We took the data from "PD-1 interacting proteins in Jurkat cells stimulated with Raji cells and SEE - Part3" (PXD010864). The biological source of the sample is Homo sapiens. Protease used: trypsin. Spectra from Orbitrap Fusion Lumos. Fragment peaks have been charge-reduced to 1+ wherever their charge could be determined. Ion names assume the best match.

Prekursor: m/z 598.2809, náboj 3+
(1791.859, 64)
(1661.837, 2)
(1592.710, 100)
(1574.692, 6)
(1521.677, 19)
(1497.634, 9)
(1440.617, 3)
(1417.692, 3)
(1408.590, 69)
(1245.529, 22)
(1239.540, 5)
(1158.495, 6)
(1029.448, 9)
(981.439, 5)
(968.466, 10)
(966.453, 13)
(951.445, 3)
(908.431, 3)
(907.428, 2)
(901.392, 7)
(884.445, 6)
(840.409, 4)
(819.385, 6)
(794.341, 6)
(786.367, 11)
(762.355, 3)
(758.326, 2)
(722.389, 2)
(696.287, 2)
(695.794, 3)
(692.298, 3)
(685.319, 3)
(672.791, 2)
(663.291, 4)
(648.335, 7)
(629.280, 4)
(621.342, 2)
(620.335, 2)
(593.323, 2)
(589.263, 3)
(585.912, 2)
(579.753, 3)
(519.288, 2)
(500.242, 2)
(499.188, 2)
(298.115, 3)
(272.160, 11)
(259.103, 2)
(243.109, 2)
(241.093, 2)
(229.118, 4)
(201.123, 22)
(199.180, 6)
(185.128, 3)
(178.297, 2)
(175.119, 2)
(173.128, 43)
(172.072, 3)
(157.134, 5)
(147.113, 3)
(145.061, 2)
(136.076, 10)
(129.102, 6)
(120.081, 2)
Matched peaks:
175.119 y1+
500.242 y3+
685.319 y5+
786.367 y6+
901.392 y7+
1029.448 y8+
1158.495 y9+
579.753 y9++
1245.529 y10+
1408.590 y11+
1521.677 y12+
1592.710 y13+
201.123 b2+
272.160 b3+
695.794 y11-H2O++
696.287 y11-NH3++
1574.692 y13-H2O+
173.128 a2+
157.134 internal AI-CO
185.128 internal AI
136.076 Imm-Y
Putative peptide: TVAIYSEQDTGQMH[+57.0215]R (65%); else TVAIYSEQDTGQM[+57.0215]HR (10%)
Observed mass: 1791.821 Da